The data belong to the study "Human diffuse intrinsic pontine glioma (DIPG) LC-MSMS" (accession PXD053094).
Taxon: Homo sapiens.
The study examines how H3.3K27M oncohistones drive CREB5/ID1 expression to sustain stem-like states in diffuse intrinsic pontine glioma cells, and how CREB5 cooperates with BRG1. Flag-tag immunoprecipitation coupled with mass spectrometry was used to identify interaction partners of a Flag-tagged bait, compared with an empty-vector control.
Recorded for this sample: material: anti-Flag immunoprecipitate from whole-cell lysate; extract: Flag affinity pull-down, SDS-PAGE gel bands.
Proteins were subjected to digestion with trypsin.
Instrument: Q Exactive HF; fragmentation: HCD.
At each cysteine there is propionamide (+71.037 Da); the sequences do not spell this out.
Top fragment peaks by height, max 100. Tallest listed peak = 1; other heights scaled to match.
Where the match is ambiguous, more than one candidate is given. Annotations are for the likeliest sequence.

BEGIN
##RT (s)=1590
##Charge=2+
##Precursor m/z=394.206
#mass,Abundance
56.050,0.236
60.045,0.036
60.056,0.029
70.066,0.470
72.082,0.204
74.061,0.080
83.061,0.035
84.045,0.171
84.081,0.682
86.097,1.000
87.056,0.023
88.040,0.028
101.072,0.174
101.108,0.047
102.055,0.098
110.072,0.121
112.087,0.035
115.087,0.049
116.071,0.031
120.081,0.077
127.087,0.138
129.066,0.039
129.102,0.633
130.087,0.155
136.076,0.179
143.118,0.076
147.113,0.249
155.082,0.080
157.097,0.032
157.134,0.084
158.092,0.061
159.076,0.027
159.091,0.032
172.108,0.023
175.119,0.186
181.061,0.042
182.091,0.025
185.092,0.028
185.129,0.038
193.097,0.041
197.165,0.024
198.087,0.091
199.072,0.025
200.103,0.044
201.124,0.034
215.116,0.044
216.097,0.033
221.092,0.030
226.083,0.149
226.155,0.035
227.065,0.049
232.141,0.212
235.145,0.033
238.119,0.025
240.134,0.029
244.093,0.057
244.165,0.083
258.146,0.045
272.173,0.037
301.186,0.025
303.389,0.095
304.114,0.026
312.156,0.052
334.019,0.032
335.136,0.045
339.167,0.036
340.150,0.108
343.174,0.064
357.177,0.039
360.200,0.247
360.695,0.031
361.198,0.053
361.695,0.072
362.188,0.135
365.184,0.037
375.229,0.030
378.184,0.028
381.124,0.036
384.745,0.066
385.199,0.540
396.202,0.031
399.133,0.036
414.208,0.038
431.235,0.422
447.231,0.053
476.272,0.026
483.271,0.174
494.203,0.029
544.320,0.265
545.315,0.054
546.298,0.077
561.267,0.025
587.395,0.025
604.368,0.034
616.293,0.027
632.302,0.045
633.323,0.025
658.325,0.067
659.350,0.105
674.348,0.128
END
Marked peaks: 84.045 is Imm-Q-NH3; 86.097 is Imm-L/I; 88.040 is Imm-D; 101.072 is a1; 112.087 is Imm-R-NH3; 158.092 is y1-NH3; 175.119 is y1; 215.116 is y2-NH3; 216.097 is a2; 226.083 is b2-H2O; 227.065 is b2-NH3; 232.141 is y2; 244.093 is b2; 339.167 is b3-H2O; 340.150 is b3-NH3; 343.174 is y3-NH3; 357.177 is b3; 360.200 is y3; 385.199 is prec-H2O^2; 414.208 is y4-NH3; 431.235 is y4; 544.320 is y5; 659.350 is y6
Peptide: QDLAQGR, 99%
Matched intensity: 39%
Bond coverage: 6 of 6
Species: Homo sapiens
Measured neutral mass: 786.397 Da
Order taken from the database: none